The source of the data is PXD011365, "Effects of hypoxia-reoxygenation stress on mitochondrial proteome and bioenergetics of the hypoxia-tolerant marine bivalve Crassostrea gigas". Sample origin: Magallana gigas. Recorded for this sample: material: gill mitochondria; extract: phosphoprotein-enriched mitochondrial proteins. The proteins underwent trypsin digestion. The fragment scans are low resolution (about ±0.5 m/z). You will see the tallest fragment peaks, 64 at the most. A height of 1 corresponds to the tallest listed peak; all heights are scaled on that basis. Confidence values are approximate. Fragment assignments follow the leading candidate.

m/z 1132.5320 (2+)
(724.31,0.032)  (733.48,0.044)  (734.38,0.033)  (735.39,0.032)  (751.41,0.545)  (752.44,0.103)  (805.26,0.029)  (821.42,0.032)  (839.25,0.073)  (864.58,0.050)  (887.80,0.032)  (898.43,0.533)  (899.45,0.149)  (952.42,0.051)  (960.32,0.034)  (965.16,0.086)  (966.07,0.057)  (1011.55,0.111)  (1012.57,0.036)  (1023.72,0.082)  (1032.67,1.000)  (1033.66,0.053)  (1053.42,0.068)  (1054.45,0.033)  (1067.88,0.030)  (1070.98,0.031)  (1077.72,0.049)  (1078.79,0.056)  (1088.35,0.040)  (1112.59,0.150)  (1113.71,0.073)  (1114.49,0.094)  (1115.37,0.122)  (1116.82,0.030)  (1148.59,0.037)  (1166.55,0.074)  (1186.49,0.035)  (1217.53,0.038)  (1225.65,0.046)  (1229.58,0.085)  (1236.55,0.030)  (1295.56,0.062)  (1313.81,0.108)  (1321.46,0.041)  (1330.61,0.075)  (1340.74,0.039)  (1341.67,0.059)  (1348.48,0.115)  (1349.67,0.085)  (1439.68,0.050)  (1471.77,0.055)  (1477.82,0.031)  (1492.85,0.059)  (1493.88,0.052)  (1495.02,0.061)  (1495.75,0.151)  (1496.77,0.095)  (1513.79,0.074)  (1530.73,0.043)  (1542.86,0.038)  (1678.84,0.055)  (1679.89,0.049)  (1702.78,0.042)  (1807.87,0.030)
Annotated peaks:
751.41	y6
898.43	y7
1011.55	y8
1112.59	y9
1225.65	y10
1340.74	y11
1471.77	y12
1542.86	y13
1702.78	y14
1032.67	y17++
1513.79	b13
733.48	y6-H2O
1023.72	y17-H2O++
1495.75	b13-H2O
752.44	y6 13C
899.45	y7 13C
1012.57	y8 13C
1113.71	y9 13C
1496.77	b13-H2O 13C
Call: TVPTYC(cam)AMDLTLFPYDTQK, almost certain, 99%
Molecular formula: C102H154N22O32S2 | Share of listed intensity explained: 58% | Backbone bonds with an ion: 10 of 18 | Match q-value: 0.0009 | Stretches of unproven order: T1-V2, P3-Y5, P14-K19